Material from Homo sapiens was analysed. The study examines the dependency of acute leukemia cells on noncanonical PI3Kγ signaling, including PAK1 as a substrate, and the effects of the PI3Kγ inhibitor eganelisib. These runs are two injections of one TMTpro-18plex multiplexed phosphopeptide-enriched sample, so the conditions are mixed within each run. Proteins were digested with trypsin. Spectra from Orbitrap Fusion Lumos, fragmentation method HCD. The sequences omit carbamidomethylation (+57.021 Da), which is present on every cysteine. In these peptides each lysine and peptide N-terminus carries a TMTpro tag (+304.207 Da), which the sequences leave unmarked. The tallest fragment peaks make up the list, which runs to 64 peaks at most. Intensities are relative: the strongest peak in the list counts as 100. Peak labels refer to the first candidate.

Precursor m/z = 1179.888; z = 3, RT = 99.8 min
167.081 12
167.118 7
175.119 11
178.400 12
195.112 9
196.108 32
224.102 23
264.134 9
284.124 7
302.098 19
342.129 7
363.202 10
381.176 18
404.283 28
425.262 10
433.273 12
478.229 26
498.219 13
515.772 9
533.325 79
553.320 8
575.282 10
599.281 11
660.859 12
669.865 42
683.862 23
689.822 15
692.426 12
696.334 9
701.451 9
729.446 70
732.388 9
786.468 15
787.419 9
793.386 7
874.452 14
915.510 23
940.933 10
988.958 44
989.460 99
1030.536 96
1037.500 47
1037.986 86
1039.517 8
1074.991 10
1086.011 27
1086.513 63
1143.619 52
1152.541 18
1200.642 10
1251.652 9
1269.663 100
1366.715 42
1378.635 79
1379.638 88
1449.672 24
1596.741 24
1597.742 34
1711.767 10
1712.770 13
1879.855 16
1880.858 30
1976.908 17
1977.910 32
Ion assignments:
167.118  int PP-CO
175.119  y1+
195.112  int PP
284.124  int PAD
302.098  int GED
342.129  int PED
363.202  int PPPA
381.176  int PPAD
404.283  b1+
425.262  y3+
478.229  int PPPAD
498.219  int PVGED
533.325  b2+
553.320  y4+
575.282  int PPPPAD
599.281  int PPADFA
689.822  y11++
701.451  a4+
729.446  b4+
786.468  b5+
787.419  y6+
874.452  y7+
915.510  b6+
988.958  y17++
989.460  y17++ iso1
1030.536  b7+
1086.011  y19++
1086.513  y19++ iso1
1143.619  b8+
1152.541  y9+
1200.642  b9+
1269.663  b10-H3PO4+
1366.715  b11-H3PO4+
1378.635  y11+
1379.638  y11+ iso1
1449.672  y12+
1596.741  y13+
1597.742  y13+ iso1
1711.767  y14+
1712.770  y14+ iso1
1879.855  y16+
1880.858  y16+ iso1
1976.908  y17+
1977.910  y17+ iso1
Call: VEPVGEDLGS(+79.97)PPPPADFAPEDYSSFQHIR, confident, 99%
Modifications: phosphorylation on S10
Share of listed intensity explained: 77%
Bond coverage: 21 of 28
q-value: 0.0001
Protein: Nuclear factor of activated T-cells, cytoplasmic 1 (NFATC1, O95644)
Protein positions: 350-378
Organism: Homo sapiens
Order not shown by the fragments: P3-V4, P14-A15, P19-E20, D21-Y22, S24-F25, H27-I28